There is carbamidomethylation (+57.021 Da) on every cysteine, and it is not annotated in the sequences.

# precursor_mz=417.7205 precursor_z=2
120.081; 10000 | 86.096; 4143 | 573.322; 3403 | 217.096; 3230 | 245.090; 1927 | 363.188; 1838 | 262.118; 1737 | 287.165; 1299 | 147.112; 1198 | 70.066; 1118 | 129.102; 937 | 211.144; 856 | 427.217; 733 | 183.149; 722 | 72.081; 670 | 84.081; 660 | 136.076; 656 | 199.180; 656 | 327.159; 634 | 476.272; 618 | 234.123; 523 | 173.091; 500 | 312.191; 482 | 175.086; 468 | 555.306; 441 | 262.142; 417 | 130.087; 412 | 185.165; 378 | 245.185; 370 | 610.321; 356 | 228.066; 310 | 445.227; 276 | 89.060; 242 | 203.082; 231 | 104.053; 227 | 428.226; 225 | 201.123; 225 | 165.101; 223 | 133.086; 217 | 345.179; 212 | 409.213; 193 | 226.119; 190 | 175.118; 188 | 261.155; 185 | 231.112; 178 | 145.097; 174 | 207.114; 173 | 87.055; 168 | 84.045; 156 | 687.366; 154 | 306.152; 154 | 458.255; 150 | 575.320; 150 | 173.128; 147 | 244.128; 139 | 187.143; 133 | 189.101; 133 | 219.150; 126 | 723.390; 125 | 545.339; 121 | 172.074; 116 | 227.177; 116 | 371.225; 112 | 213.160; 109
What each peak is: {"y(1) +K": 147.112, "y(2) +D": 262.142, "y(3) +T": 363.188, "y(4) +L": 476.272, "y(5) +P": 573.322, "y(5)^2+": 287.165, "y(6) +N": 687.366, "b(2) +FN": 262.118, "y(1)-H2O": 129.102, "y(1)-NH3": 130.087, "y(2)-H2O": 244.128, "y(3)-H2O": 345.179, "y(4)-H2O": 458.255, "y(5)-H2O": 555.306, "b(2)-NH3": 245.090, "a(2)": 234.123, "prec-NH3^2+": 409.213, "PL-CO internal": 183.149, "PL internal": 211.144, "PLT internal": 312.191, "PLTD internal": 427.217, "imm P": 70.066, "imm K-NH3": 84.081, "imm L/I": 86.096, "imm N": 87.055, "imm F": 120.081}
Assignment: FNPLTDK [almost certain, 99%]
Elemental formula: C38H59N9O12
Theoretical neutral mass: 833.4283 Da
Matched intensity: 73%
Bonds covered: 6 of 6
From protein: Aconitate hydratase, mitochondrial (ACO1, P19414)
Protein positions: 504-510
Organism: Saccharomyces cerevisiae
Order not fixed by the main ion series: none

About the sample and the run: Source organism: Saccharomyces cerevisiae. Experimental condition: strain: S288c (ATCC 204508); material: tryptic digest of whole cells with spiked-in protein digests; spike-in mixture: sample 1. Digestion was done with trypsin. Note that the data were acquired on Q Exactive with HCD fragmentation.